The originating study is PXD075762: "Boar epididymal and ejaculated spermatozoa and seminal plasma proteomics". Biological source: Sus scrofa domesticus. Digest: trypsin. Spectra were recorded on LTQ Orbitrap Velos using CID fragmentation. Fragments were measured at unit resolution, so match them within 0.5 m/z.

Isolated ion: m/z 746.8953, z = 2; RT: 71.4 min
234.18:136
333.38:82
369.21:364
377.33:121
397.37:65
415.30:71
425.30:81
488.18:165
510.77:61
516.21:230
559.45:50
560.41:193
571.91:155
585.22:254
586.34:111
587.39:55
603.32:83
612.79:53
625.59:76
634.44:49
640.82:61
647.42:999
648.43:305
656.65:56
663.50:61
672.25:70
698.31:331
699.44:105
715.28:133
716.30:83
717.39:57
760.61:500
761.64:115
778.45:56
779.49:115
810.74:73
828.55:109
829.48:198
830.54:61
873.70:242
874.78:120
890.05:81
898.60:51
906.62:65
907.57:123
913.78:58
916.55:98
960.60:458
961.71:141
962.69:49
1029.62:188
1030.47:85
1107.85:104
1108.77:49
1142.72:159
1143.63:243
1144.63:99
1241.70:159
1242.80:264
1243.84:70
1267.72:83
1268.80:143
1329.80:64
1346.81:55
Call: QPC(+57.02)FSLISNLVSK [99%]
Formula: C66H109N17O20S
Calculated mass: 1491.7756 Da
Explained intensity: 62%
Bonds covered: 8 of 12
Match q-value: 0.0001
Neutral mass: 1491.776 Da
Residues the ladder does not order: Q1-P2, C3-F4, N9-L10, S12-K13
Assigned peaks: y6+ = 647.42 | y7+ = 760.61 | y9+ = 960.60 | b3-NH3+ = 369.21 | y6+ M+1 = 648.43 | b10-NH3+ = 1143.63 | y8+ = 873.70 | b4-NH3+ = 516.21 | b7-NH3+ = 829.48 | y5+ = 560.41 | b9-H2O+ = 1029.62 | b10-H2O+ = 1142.72 | b11-H2O+ = 1241.70 | y9+ M+1 = 961.71 | y2+ = 234.18 | b6-H2O+ = 715.28 | y8+ M+1 = 874.78 | y7+ M+1 = 761.64 | b7-H2O+ = 828.55 | b10-NH3+ M+1 = 1144.63 | b8-NH3+ = 916.55 | b9-H2O+ M+1 = 1030.47 | y11+ = 1267.72 | b5-NH3+ = 603.32 | y3+ = 333.38 | b12-NH3+ = 1329.80 | b7-NH3+ M+1 = 830.54 | y11++ = 634.44